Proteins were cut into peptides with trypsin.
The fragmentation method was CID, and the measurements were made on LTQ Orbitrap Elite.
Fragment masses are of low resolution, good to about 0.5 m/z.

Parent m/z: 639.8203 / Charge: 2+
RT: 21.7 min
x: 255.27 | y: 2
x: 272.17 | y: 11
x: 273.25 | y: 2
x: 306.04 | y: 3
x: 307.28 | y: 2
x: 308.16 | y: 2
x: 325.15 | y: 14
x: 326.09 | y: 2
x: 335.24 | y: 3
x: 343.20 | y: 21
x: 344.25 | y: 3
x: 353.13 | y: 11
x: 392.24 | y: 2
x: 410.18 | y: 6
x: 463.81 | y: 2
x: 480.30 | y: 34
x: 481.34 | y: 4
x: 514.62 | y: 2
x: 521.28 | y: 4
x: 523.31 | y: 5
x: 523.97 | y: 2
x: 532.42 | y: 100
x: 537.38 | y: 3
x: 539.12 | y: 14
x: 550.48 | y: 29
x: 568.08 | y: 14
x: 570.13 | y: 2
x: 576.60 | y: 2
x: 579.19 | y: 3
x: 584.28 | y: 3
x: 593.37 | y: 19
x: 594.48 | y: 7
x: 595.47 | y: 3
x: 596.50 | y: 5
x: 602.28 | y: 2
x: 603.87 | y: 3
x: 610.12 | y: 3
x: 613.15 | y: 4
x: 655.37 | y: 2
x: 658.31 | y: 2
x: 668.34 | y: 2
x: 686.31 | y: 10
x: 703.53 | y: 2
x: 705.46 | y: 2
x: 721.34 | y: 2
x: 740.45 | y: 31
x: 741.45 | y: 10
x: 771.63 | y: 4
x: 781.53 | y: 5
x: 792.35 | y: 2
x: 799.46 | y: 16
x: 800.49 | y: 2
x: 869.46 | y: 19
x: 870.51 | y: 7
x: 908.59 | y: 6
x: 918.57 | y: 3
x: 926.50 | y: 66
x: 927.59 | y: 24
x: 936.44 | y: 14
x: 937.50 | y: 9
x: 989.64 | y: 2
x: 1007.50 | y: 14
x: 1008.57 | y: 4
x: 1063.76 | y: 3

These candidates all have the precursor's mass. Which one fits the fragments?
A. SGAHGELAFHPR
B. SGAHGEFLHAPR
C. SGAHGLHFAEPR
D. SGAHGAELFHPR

Best fit: B
In terms of matched b and y ions, the counts are 14 for A, 19 for B, 12 for C and 15 for D.

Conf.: almost certain, 99%
Fragment matches:
y9^2	532.42
y8	926.50
y4	480.30
y6	740.45
y8+i	927.59
y3	343.20
y5	593.37
y7	869.46
b8	799.46
b9	936.44
a4	325.15
b6	539.12
y10^2	568.08
b10	1007.50
y2	272.17
b4	353.13
y6+i	741.45
b7	686.31
b9+i	937.50
y5+i	594.48
y7+i	870.51
b5	410.18
b10+i	1008.57
y4+i	481.34
b6-18	521.28
b4-18	335.24
y8^2	463.81
a7	658.31
b8+i	800.49
b7-18	668.34
b5-18	392.24